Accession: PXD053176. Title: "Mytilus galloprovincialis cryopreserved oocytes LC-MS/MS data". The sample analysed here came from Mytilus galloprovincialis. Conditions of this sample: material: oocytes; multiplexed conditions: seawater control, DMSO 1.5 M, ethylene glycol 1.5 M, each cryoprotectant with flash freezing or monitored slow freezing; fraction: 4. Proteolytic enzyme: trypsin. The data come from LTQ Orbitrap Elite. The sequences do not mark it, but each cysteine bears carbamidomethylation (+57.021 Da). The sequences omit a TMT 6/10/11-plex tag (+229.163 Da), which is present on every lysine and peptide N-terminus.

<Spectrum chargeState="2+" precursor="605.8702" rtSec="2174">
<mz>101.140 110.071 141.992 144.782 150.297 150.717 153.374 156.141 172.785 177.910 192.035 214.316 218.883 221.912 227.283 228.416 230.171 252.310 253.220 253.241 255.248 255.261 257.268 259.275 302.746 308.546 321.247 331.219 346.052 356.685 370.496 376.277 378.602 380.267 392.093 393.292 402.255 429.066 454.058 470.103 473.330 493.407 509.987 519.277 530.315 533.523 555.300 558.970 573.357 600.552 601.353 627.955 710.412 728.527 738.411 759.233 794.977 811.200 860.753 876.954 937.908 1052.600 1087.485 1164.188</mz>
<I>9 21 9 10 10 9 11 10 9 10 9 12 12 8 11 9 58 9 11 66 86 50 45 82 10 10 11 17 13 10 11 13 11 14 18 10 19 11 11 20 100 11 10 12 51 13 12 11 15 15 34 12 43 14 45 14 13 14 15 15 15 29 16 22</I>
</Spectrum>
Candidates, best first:
* TAQAHPK (secure)
Modifications: only the fixed ones | Error: +1.9 ppm | Share of listed intensity explained: 31% | Cleavages seen: 6 of 6 | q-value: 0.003 | Protein match: Hydroxysteroid dehydrogenase-like protein 2 (MGAL_10B011465, A0A8B6BVE0) | Location: 43-49 | Species: Mytilus galloprovincialis | Residues whose order the peaks leave open: none
Labelled peaks: {"y1+": 376.277, "y2+": 473.330, "b1+": 331.219, "b2+": 402.255, "b3+": 530.315, "b4+": 601.353, "b5+": 738.411, "a4+": 573.357, "a5+": 710.412, "H immonium": 110.071, "whole tag": 230.171}